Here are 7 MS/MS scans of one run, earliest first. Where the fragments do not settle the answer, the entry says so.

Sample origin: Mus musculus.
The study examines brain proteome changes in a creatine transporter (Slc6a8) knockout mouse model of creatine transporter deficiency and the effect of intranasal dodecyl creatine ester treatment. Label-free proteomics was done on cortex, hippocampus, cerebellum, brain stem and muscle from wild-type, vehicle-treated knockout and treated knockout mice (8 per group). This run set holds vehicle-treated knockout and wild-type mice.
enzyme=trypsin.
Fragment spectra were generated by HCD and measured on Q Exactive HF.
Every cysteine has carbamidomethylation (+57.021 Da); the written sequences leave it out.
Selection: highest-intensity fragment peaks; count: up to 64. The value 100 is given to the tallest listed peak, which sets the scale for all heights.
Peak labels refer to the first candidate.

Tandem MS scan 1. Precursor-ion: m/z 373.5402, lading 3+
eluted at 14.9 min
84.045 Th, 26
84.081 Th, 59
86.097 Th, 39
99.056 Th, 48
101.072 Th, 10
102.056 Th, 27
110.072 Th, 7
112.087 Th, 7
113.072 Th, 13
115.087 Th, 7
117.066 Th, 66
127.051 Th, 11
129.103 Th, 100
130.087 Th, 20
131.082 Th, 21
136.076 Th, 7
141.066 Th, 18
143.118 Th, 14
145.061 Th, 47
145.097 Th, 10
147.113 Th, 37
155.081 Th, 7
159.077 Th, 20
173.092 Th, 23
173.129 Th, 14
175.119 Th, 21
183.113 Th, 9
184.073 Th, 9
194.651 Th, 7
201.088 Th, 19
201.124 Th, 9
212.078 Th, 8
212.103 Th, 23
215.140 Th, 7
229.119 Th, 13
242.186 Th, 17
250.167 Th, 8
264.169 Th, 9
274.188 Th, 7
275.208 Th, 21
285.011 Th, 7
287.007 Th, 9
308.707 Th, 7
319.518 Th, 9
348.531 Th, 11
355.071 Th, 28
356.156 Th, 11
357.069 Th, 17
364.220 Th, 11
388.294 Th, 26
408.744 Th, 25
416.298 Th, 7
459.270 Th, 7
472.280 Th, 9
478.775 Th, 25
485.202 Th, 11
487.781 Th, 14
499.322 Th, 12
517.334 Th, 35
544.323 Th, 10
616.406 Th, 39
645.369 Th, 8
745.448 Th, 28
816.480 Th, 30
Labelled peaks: y1 at 147.11, y2 at 275.21, y3 at 388.29, y3++ at 194.65, y4 at 517.33, y5 at 616.41, y5++ at 308.71, y6 at 745.45, y7 at 816.48, y7++ at 408.74, y8++ at 459.27, y9++ at 487.78, b2 at 145.06, y1-H2O at 129.10, y1-NH3 at 130.09, y4-H2O at 499.32, y4-H2O++ at 250.17, y6-H2O++ at 364.22, y9-H2O++ at 478.78, b2-H2O at 127.05, b3-H2O at 184.07, b5-H2O at 356.16, b6-H2O at 485.20, a2 at 117.07, int. GT-CO at 131.08, int. GT-H2O at 141.07, int. TA-CO at 145.10, int. TA-H2O at 155.08, int. GT at 159.08, int. TA at 173.09, int. AE at 201.09, int. EV-CO at 201.12, int. EV at 229.12, int. LK at 242.19, E-H2O immonium at 84.05, K-NH3 immonium at 84.08, L/I immonium at 86.10, E immonium at 102.06
Call: GSGTAEVELKK (0.99)
Modified residues: none | Bond coverage: 9 of 10

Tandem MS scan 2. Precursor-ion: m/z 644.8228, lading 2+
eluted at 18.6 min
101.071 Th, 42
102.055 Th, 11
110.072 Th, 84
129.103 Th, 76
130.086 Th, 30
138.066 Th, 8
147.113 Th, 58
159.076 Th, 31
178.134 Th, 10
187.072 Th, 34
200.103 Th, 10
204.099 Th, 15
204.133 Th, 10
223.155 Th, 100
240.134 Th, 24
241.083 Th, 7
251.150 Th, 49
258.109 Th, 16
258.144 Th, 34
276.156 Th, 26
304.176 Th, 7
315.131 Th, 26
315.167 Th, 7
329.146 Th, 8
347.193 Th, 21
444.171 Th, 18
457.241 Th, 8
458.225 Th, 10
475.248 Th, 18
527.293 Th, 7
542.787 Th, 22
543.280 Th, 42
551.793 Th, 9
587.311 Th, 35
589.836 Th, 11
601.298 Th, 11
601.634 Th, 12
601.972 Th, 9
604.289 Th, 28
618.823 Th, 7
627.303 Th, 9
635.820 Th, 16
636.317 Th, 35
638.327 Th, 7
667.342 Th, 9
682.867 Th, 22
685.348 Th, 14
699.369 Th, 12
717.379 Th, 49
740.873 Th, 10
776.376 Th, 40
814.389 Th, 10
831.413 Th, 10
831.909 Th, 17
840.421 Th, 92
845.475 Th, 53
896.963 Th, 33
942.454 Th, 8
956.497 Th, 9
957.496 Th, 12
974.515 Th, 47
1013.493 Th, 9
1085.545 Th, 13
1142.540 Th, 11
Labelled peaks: y1 at 147.11, y2 at 276.16, y3 at 347.19, y4 at 475.25, y5 at 604.29, y6 at 717.38, y7 at 845.48, y8 at 974.52, y9++ at 551.79, y10++ at 587.31, b2 at 187.07, b3 at 315.13, b4 at 444.17, b6 at 685.35, b7 at 814.39, b8 at 942.45, b9 at 1013.49, b10 at 1142.54, y1-H2O at 129.10, y1-NH3 at 130.09, y2-H2O at 258.14, y4-H2O at 457.24, y4-NH3 at 458.23, y6-H2O at 699.37, y8-H2O at 956.50, y8-NH3 at 957.50, y9-NH3 at 1085.55, y9-H2O++ at 542.79, y9-NH3++ at 543.28, b6-H2O at 667.34, a2 at 159.08, parent-H2O++ at 635.82, parent-NH3++ at 636.32, int. AQ at 200.10, int. QE at 258.11, int. AQE at 329.15, Q immonium at 101.07, E immonium at 102.06
Call: DAQEKLEQAEK (0.99)
Modified residues: none | Bond coverage: 10 of 10

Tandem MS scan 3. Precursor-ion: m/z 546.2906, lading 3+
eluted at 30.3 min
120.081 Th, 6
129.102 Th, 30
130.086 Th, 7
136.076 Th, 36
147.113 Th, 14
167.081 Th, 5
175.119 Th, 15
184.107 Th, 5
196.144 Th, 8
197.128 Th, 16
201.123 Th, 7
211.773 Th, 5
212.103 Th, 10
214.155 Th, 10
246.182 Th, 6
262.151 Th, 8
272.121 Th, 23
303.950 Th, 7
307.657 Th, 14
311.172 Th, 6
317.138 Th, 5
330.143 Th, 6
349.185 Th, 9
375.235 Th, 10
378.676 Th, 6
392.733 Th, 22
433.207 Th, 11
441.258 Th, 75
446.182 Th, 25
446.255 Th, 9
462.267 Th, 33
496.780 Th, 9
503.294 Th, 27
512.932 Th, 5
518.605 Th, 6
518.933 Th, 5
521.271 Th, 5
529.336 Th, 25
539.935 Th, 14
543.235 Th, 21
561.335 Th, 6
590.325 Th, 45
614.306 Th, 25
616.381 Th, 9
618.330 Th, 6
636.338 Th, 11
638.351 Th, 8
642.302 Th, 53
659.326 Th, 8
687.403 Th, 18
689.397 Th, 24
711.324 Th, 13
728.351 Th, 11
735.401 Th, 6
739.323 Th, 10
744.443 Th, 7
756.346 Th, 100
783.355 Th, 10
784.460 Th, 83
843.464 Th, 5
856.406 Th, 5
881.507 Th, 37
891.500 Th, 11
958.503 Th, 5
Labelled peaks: y1 at 147.11, y2 at 246.18, y5 at 529.34, y7 at 687.40, y8 at 784.46, y8++ at 392.73, y9 at 881.51, y9++ at 441.26, b2 at 317.14, b3 at 446.18, b4 at 543.24, b4++ at 272.12, b5 at 642.30, b6 at 756.35, b6++ at 378.68, y1-H2O at 129.10, y1-NH3 at 130.09, b6-NH3 at 739.32, a5 at 614.31, a6 at 728.35, int. NP-CO at 184.11, int. PV at 197.13, int. NP at 212.10, int. PVN at 311.17
Call: CREPVNPPSAPSVVK (0.90)
Modified residues: only the fixed ones | Bond coverage: 10 of 14
Another precursor seems to contribute: QLDEKDAM[Oxidation]VSQLSR (3+, m/z 545.94): y1 at 175.12, y2 at 262.15, y3 at 375.24, y4 at 503.29, y5 at 590.33, y6 at 689.40

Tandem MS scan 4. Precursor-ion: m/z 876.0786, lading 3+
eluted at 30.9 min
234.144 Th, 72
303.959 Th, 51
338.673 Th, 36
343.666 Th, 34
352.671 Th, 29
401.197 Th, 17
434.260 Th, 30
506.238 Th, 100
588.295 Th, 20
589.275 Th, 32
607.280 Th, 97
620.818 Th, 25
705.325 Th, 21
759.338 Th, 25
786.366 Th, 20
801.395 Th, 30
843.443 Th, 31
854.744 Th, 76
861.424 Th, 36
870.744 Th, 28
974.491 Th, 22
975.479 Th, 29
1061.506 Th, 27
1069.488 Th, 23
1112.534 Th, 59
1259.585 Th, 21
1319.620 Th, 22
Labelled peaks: y2 at 234.14, y4 at 434.26, y7 at 861.42, y8 at 975.48, y9 at 1112.53, y10++ at 620.82, b4 at 506.24, b5 at 607.28, b6++ at 352.67, b7 at 801.40, b7++ at 401.20, b5-H2O at 589.28, b6-H2O++ at 343.67, parent-CH4SO+++ at 854.74
Call: RSFDTPPPPM[Oxidation]DEKHNYYTSISK (0.90)
Modified residues: oxidation on M10 | Bond coverage: 10 of 21

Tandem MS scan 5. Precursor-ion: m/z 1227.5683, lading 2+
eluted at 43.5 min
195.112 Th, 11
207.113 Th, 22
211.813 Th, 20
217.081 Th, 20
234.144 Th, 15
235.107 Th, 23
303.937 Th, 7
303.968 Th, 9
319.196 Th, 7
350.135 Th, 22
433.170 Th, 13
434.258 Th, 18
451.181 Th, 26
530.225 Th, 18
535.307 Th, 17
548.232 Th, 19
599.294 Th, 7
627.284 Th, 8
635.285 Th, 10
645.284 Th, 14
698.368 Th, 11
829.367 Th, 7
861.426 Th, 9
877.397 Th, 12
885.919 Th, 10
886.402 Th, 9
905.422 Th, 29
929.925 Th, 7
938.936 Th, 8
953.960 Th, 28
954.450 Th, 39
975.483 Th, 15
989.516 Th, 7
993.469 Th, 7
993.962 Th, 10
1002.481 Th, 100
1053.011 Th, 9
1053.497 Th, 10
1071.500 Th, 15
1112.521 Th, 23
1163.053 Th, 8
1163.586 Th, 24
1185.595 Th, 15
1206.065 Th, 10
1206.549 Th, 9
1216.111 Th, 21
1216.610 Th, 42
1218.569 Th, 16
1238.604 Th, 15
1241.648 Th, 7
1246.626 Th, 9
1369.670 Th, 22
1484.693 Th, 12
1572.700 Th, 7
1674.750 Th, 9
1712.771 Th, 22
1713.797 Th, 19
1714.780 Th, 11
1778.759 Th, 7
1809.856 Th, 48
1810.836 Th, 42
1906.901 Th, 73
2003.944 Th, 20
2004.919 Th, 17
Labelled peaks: y2 at 234.14, y4 at 434.26, y5 at 535.31, y6 at 698.37, y7 at 861.43, y8 at 975.48, y9 at 1112.52, y11 at 1369.67, y12 at 1484.69, y14 at 1712.77, y15 at 1809.86, y15++ at 905.42, y16 at 1906.90, y16++ at 953.96, y17 at 2003.94, y17++ at 1002.48, y18++ at 1053.01, b2 at 235.11, b3 at 350.14, b4 at 451.18, b5 at 548.23, b6 at 645.28, y17-H2O++ at 993.47, y17-NH3++ at 993.96, b4-H2O at 433.17, b5-H2O at 530.23, b6-H2O at 627.28, a2 at 207.11, parent-H2O++ at 1218.57, int. PP at 195.11, int. DT at 217.08, int. PPPPMD at 635.29
Call: SFDTPPPPMDEKHNYYTSISK (0.99)
Modified residues: none | Bond coverage: 15 of 20

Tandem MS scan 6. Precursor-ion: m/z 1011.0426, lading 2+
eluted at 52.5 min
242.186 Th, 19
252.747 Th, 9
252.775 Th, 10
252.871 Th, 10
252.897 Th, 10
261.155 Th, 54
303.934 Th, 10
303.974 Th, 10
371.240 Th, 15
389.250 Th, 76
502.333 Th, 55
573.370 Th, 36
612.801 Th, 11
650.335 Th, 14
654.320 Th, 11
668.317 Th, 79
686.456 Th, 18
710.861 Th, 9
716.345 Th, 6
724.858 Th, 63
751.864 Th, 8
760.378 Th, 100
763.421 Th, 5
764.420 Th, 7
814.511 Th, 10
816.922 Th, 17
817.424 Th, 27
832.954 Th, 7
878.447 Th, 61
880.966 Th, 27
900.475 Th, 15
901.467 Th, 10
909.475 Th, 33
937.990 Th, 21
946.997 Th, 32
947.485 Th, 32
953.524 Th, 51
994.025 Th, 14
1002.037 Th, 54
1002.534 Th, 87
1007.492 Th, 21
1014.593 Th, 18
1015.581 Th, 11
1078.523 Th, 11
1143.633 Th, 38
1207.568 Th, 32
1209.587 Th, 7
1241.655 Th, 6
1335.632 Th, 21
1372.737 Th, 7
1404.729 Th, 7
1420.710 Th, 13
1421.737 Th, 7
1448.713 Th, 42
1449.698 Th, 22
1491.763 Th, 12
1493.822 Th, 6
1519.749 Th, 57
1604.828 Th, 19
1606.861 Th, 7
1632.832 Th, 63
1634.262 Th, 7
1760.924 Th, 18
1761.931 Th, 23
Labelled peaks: y3 at 261.16, y4 at 389.25, y5 at 502.33, y6 at 573.37, y7 at 686.46, y8 at 814.51, y10 at 1014.59, y11 at 1143.63, y14++ at 764.42, y15++ at 832.95, y17++ at 953.52, b5 at 650.34, b6 at 763.42, b7 at 878.45, b8 at 1007.49, b9 at 1078.52, b10 at 1207.57, b11 at 1335.63, b11++ at 668.32, b12 at 1448.71, b12++ at 724.86, b13 at 1519.75, b13++ at 760.38, b14 at 1632.83, b14++ at 816.92, b15 at 1760.92, b15++ at 880.97, b16++ at 909.48, b17++ at 937.99, y4-H2O at 371.24, b12-NH3++ at 716.35, b13-NH3++ at 751.86, b16-H2O++ at 900.48, a12 at 1420.71, a14 at 1604.83, parent-H2O++ at 1002.04, parent-NH3++ at 1002.53, int. LK at 242.19, b14++ isotope at 817.42, b15 isotope at 1761.93
Call: DLQHRLDEAEQLALKGGK (0.50); or DLQHRLDEAEQIALKGGK (0.50)
The sequence fits with Ile and with Leu.

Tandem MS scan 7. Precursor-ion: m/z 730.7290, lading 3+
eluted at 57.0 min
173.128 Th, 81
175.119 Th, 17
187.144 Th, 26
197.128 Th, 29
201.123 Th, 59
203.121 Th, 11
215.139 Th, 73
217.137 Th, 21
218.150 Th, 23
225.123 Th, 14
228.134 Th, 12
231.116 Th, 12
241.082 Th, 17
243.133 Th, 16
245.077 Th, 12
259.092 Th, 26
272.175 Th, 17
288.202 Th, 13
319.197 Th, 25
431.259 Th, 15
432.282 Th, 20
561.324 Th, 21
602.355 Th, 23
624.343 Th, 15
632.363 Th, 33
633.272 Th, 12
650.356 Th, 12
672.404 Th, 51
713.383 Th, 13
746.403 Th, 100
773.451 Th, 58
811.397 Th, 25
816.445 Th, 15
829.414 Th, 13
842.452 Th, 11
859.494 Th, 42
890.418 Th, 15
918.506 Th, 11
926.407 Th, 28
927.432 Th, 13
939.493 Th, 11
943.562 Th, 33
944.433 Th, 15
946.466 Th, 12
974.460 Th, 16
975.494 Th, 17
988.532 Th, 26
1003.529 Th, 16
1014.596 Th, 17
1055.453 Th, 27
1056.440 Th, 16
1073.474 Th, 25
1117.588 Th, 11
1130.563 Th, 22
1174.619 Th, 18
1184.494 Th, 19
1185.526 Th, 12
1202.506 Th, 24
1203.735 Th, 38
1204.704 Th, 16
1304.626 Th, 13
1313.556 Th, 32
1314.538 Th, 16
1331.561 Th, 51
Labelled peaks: y2 at 218.15, y4 at 431.26, y7 at 672.40, y8 at 773.45, y10 at 943.56, y11 at 1014.60, y12 at 1174.62, b2 at 201.12, b8 at 816.45, a2 at 173.13
Call: TVLTGTKDTVCAGLTGAINVAK (0.90)
Modified residues: only the fixed ones | Bond coverage: 9 of 21
Another precursor seems to contribute: ELTERAEDEEEINAELTAK (3+, m/z 730.68): b2 at 243.13, y3 at 319.20, y4 at 432.28, y5 at 561.32, y6 at 632.36, y7 at 746.40, y8 at 859.49, b8 at 944.43, y9 at 988.53, b9 at 1073.47, b11 at 1331.56